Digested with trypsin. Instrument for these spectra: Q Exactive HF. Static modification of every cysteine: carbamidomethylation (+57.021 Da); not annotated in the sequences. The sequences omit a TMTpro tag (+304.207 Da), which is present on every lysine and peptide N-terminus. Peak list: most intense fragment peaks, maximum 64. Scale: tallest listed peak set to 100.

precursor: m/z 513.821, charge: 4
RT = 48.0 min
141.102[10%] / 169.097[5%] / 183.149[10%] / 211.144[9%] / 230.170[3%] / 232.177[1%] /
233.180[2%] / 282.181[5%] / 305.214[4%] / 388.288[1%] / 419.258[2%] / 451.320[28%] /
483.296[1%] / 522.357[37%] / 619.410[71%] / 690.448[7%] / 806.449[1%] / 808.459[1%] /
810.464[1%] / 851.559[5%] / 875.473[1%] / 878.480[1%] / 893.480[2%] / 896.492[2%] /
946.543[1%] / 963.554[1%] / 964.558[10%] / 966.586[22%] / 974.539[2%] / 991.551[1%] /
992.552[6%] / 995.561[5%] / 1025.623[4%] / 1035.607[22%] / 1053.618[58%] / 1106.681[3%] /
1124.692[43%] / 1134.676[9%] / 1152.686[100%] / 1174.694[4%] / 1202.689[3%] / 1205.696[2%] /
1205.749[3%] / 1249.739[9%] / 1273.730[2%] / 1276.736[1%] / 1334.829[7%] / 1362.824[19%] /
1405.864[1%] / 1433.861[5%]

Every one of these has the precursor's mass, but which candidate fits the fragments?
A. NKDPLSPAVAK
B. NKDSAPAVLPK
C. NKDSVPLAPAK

Final answer: C, NKDSVPLAPAK.

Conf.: near certain
Assigned peaks: y1 (451.320), y2 (522.357), y3 (619.410), y4 (690.448), b1 (419.258), b2 (851.559), b3 (966.586), b4 (1053.618), b5 (1152.686), b6 (1249.739), b7 (1362.824), b8 (1433.861), b4-H2O (1035.607), b5-H2O (1134.676), a4 (1025.623), a5 (1124.692), a7 (1334.829), a8 (1405.864), internal-AP-CO (141.102), internal-AP (169.097), internal-PL-CO (183.149), internal-PL (211.144), internal-PLA (282.181), whole tag (305.214)